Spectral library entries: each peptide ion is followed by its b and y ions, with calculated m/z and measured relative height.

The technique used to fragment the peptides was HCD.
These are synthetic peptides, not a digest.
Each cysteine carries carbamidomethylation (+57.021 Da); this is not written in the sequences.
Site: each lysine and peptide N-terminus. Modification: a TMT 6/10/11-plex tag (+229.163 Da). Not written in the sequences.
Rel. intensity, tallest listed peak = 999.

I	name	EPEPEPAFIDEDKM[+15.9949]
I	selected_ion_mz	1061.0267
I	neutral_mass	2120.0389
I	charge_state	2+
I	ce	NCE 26
|peak_mz|height|annotation|
|---:|---:|---:|
|359.213|999|b1|
|523.311|400|y2|
|585.308|599|b3|
|767.381|200|y4|
|811.404|400|b5|
|881.924|599|y13++|
|882.408|400|y5|
|978.504|200|b13++|

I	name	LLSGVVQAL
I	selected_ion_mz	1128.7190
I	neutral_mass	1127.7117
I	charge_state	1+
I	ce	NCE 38
|peak_mz|height|annotation|
|---:|---:|---:|
|132.102|20|y1|
|331.198|10|y3|
|343.254|899|b1|
|456.338|519|b2|
|543.370|380|b3|
|600.392|999|b4|
|699.460|729|b5|
|798.529|260|b6|
|926.587|150|b7|
|997.624|30|b8|

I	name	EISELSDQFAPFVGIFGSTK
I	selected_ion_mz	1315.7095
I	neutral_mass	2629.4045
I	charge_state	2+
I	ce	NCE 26
|peak_mz|height|annotation|
|---:|---:|---:|
|359.213|150|b1|
|376.276|170|y1|
|472.297|170|b2|
|477.323|120|y2|
|559.329|60|b3|
|564.355|100|y3|
|621.377|300|y4|
|688.371|250|b4|
|768.445|350|y5|
|801.456|360|b5|
|888.488|170|b6|
|938.551|599|y7|
|1003.515|619|b7|
|1037.619|150|y8|
|1131.573|250|b8|
|1278.641|350|b9|
|1281.740|999|y10|
|1349.679|819|b10|
|1352.778|360|y11|
|1499.846|70|y12|
|1627.905|120|y13|
|1692.868|60|b13|

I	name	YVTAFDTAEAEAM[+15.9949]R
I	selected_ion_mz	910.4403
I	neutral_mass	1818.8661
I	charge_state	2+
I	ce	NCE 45
|peak_mz|height|annotation|
|---:|---:|---:|
|175.119|430|y1|
|393.234|999|b1|
|492.302|410|b2|
|593.350|330|b3|
|664.387|350|b4|
|811.455|110|b5|
|926.482|220|b6|
|1027.530|50|b7|
|1098.567|40|b8|
|1227.609|30|b9|
|1298.647|10|b10|

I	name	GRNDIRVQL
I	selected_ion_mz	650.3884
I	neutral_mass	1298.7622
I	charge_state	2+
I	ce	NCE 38
|peak_mz|height|annotation|
|---:|---:|---:|
|260.160|30|y2|
|287.192|10|b1|
|336.685|100|b4++|
|359.229|20|y3|
|393.227|10|b5++|
|443.293|50|b2|
|471.278|160|b6++|
|515.330|270|y4|
|520.812|60|b7++|
|557.336|40|b3|
|584.841|150|b8++|
|628.414|999|y5|
|672.363|849|b4|
|743.441|30|y6|
|785.447|20|b5|
|857.484|30|y7|

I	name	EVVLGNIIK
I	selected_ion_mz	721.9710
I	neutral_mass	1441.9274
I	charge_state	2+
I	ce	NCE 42
|peak_mz|height|annotation|
|---:|---:|---:|
|359.213|999|b1|
|376.276|939|y1|
|458.281|869|b2|
|489.360|410|y2|
|557.350|649|b3|
|602.444|130|y3|
|670.434|260|b4|
|716.487|70|y4|
|727.455|190|b5|
|773.508|230|y5|
|841.498|350|b6|
|886.592|160|y6|
|954.582|120|b7|
|985.661|70|y7|
|1067.666|50|b8|
|1084.729|70|y8|

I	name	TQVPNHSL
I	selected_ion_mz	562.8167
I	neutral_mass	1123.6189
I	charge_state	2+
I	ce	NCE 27
|peak_mz|height|annotation|
|---:|---:|---:|
|110.071|160|H immonium|
|219.134|60|y2|
|331.218|20|b1|
|356.193|150|y3|
|453.753|759|b6++|
|459.276|40|b2|
|470.236|20|y4|
|497.269|999|b7++|
|558.345|390|b3|
|567.289|200|y5|
|655.398|10|b4|
|769.441|310|b5|
|906.500|30|b6|

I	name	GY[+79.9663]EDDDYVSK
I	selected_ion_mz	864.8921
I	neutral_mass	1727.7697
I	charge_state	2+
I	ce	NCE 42
|peak_mz|height|annotation|
|---:|---:|---:|
|287.192|420|b1|
|376.276|839|y1|
|463.308|999|y2|
|530.221|270|b2|
|562.376|300|y3|
|659.264|180|b3|
|725.440|450|y4|
|774.291|470|b4|
|840.466|240|y5|
|889.318|470|b5|
|955.493|140|y6|
|1004.345|879|b6|
|1070.520|60|y7|
|1167.408|210|b7|
|1266.476|70|b8|

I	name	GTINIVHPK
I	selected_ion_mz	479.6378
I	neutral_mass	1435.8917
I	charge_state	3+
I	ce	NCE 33
|peak_mz|height|annotation|
|---:|---:|---:|
|237.168|60|y2++|
|305.697|150|y3++|
|376.276|150|y1|
|388.239|30|b2|
|468.795|10|y6++|
|473.328|999|y2|
|482.793|70|b7++|
|501.323|50|b3|
|610.387|120|y3|
|615.366|360|b4|
|709.456|20|y4|
|728.450|300|b5|
|827.519|270|b6|

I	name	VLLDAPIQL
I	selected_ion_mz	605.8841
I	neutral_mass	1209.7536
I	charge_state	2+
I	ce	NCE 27
|peak_mz|height|annotation|
|---:|---:|---:|
|132.102|10|y1|
|260.160|260|y2|
|329.239|10|b1|
|442.323|20|b2|
|470.297|120|y4|
|541.334|10|y5|
|555.407|30|b3|
|670.434|170|b4|
|741.471|999|b5|
|838.524|40|b6|
|951.608|490|b7|
|1079.666|20|b8|

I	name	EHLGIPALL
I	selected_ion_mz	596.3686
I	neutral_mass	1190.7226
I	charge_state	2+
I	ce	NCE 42
|peak_mz|height|annotation|
|---:|---:|---:|
|132.102|30|y1|
|245.186|160|y2|
|316.223|10|y3|
|333.692|809|b4++|
|359.213|220|b1|
|390.234|280|b5++|
|413.276|60|y4|
|438.761|50|b6++|
|474.279|20|b7++|
|496.272|629|b2|
|609.356|240|b3|
|666.377|999|b4|
|779.461|360|b5|
|876.514|10|b6|
|947.551|20|b7|

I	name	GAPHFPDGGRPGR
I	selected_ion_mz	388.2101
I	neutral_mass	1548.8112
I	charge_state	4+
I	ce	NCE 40
|peak_mz|height|annotation|
|---:|---:|---:|
|120.081|280|F immonium|
|165.100|20|y3++|
|175.119|100|y1|
|232.140|20|y2|
|287.192|160|b1|
|296.674|40|b4++|
|300.172|360|y6++|
|329.193|210|y3|
|357.686|50|y7++|
|358.229|999|b2|
|398.204|10|y11+++|
|406.212|120|y8++|
|455.282|170|b3|
|479.746|20|y9++|
|592.340|50|b4|
|599.337|20|y6|
|714.364|10|y7|

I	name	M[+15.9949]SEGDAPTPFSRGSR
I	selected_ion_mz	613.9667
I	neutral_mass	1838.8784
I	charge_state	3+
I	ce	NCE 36
|peak_mz|height|annotation|
|---:|---:|---:|
|175.119|50|y1|
|319.172|20|y3|
|377.206|10|b1|
|403.717|90|y7++|
|502.767|70|y9++|
|538.286|999|y10++|
|624.310|40|y12++|
|688.831|80|y13++|
|732.347|70|y14++|
|765.329|130|b5|
|806.427|50|y7|
|836.366|70|b6|
|907.474|10|y8|
|1004.527|10|y9|

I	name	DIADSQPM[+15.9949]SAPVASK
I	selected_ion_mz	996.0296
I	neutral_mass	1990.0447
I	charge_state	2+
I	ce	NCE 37
|peak_mz|height|annotation|
|---:|---:|---:|
|345.197|629|b1|
|376.276|300|y1|
|458.281|350|b2|
|463.308|390|y2|
|529.318|280|b3|
|534.345|450|y3|
|566.815|10|y9++|
|633.413|40|y4|
|644.345|999|b4|
|730.466|919|y5|
|731.377|240|b5|
|801.503|220|y6|
|859.436|599|b6|
|888.535|150|y7|
|956.489|50|b7|
|1103.524|10|b8|
|1132.623|90|y9|
|1190.556|20|b9|
|1261.593|20|b10|
|1347.714|10|y11|